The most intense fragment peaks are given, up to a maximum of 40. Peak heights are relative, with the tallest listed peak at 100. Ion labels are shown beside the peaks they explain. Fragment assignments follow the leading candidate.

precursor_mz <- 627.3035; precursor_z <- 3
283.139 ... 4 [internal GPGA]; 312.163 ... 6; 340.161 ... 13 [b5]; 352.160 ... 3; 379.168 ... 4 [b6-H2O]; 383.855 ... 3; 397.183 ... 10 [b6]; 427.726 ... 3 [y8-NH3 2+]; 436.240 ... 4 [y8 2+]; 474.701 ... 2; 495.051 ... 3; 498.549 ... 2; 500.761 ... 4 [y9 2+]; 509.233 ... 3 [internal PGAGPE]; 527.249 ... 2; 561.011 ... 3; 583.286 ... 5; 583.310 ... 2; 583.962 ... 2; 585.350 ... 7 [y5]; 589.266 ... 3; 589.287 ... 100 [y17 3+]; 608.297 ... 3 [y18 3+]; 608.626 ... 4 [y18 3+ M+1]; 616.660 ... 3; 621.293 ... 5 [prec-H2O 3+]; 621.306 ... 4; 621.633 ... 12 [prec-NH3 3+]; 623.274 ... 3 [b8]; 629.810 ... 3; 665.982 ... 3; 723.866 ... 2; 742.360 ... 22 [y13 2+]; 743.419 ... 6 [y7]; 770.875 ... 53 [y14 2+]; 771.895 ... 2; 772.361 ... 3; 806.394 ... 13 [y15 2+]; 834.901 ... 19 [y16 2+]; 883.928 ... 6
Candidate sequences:
1. GGPGAGPEQEEQSAGQKRP [confident]
Molecular formula: C76H122N26O30
Matched intensity: 82%
Cleavages seen: 11 of 18
Species: Mus musculus
Observed mass: 1878.889 Da
Stretches of unproven order: P7-E8, Q9-E10, S13-A14, G15-P19

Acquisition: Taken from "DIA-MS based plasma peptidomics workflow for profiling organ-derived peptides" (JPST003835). Derived from Mus musculus. Recorded for this sample: material: pancreas; extract: endogenous peptide extract. Proteolytic digestion was not part of the sample preparation. Data acquired on timsTOF HT.